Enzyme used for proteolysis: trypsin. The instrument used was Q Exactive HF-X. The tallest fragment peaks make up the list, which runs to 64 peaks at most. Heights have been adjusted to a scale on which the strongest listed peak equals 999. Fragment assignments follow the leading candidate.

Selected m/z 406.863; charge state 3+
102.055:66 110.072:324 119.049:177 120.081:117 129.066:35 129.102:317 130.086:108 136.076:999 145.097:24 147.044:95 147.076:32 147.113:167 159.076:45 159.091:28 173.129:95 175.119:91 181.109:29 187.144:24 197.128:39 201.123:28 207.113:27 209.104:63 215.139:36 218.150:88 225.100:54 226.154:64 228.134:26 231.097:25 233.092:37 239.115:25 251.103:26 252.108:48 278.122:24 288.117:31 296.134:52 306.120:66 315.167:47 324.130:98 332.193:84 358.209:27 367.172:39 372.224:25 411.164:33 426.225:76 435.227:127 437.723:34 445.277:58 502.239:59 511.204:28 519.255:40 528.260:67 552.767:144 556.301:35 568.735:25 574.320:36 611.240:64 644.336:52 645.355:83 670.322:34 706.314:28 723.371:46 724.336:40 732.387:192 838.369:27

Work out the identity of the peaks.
[(147.11, "y1 +K"), (218.15, "y2 +A"), (332.19, "y3 +N"), (445.28, "y4 +L"), (574.32, "y5 +E"), (645.36, "y6 +A"), (732.39, "y7 +S"), (435.23, "y8²⁺ +H"), (528.26, "y10²⁺ +DA"), (129.10, "y1-H2O"), (130.09, "y1-NH3"), (201.12, "y2-NH3"), (315.17, "y3-NH3"), (426.23, "y8-H2O²⁺"), (519.26, "y10-H2O²⁺"), (251.10, "a2"), (159.08, "int(SA)"), (181.11, "int(AH-CO)"), (209.10, "int(AH)"), (225.10, "int(HS)"), (228.13, "int(LN)"), (288.12, "int(SAE)"), (296.13, "int(AHS)"), (324.13, "int(DAH)"), (367.17, "int(AHSA)"), (411.16, "int(DAHS)"), (102.06, "Imm-E"), (110.07, "Imm-H"), (136.08, "Imm-Y")]

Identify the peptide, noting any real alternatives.
YDAHSAELNAK
Confidence: 99%
Alternative assignments: none close

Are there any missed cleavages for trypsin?
No missed cleavages.

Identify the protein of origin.
Rootletin-like coiled-coil domain-containing protein (DPMN_119769, A0A9D4GJU7, Dreissena polymorpha), residues 297 to 307.